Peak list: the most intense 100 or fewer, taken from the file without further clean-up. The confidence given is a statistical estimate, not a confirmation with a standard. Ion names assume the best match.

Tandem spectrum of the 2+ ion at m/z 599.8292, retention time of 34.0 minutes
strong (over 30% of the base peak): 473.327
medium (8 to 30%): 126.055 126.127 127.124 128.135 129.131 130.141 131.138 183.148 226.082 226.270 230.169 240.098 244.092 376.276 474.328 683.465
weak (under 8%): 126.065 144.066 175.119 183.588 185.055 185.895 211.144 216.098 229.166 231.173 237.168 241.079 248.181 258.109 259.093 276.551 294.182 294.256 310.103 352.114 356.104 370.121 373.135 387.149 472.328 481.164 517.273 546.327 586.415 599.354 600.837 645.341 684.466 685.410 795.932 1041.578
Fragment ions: 126.127 is reporter, 127.124 is reporter, 128.135 is reporter, 129.131 is reporter, 130.141 is reporter, 131.138 is reporter, 144.066 is b1, 183.148 is internal PL-CO, 211.144 is internal PL, 216.098 is internal NE-CO, 226.082 is internal NE-H2O, 230.169 is cleaved tag, 231.173 is cleaved tag M+1, 240.098 is b2-H2O, 241.079 is b2-NH3, 244.092 is internal NE, 258.109 is b2, 259.093 is internal EE, 370.121 is b3-NH3, 373.135 is internal NEE, 376.276 is y1, 387.149 is b3, 473.327 is y2, 474.328 is y2 M+1, 586.415 is y3, 683.465 is y4, 684.466 is y4 M+1
Top candidate: [Acetyl]-TNEEPLPK[TMT6plex]
ID confidence: 0.99
Alternative assignments: none found
Mods: acetylation on the N-terminus and a TMT 6/10/11-plex tag on K8
Formula: C50[13C]4H88N11[15N]O18
Monoisotopic mass: 1197.6444 Da
Error: -0.5 ppm
Matched intensity: 81%
Protein match: Pre-mRNA-splicing regulator WTAP (WTAP, Q15007)

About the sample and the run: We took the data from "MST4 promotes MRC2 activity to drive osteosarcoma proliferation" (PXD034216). The sample is from Homo sapiens. The protease used was trypsin. Acquisition details: instrument Orbitrap Fusion, fragmentation HCD.